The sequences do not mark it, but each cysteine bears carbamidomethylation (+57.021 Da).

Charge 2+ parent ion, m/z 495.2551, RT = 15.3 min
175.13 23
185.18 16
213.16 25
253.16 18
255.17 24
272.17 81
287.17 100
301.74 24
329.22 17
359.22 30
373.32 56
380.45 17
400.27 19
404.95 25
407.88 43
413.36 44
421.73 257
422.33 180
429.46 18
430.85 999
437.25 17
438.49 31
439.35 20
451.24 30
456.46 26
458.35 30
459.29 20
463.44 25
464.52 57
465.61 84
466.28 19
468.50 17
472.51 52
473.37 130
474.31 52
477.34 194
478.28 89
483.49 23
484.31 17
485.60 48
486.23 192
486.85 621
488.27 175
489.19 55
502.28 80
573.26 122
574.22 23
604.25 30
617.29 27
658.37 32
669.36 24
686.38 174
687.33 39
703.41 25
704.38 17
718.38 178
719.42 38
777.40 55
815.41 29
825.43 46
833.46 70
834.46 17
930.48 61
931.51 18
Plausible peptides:
1) RDTEALRE [99%]
Molecular formula: C39H68N14O16
Theoretical neutral mass: 988.4938 Da
Bonds covered: 7 of 7
Protein's organism: Homo sapiens
Precursor neutral mass: 988.496 Da
Termini: one end was not made by the enzyme
Peak labels: 421.73: b7^2+, 486.23: precursor-H2O^2+, 718.38: y6, 488.27: y4, 686.38: b6, 573.26: b5, 287.17: y2-NH3 or b5^2+, 272.17: b2, 502.28: b4, 833.46: y7, 373.32: b3, 489.19: y4 isotope, 825.43: b7-NH3, 687.33: b6 isotope, 719.42: y6 isotope, 658.37: a6, 815.41: y7-H2O, 617.29: y5, 255.17: b2-NH3, 669.36: b6-NH3, 574.22: b5 isotope, 834.46: y7 isotope

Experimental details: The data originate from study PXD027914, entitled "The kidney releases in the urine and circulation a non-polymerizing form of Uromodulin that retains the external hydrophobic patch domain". Material from Homo sapiens was analysed. Sample details: method: Orbitrap Fusion Lumos, chymotrypsin digest, CID. Enzyme: chymotrypsin. The data were collected using CID fragmentation. MS2 resolution: low (0.5 m/z tolerance).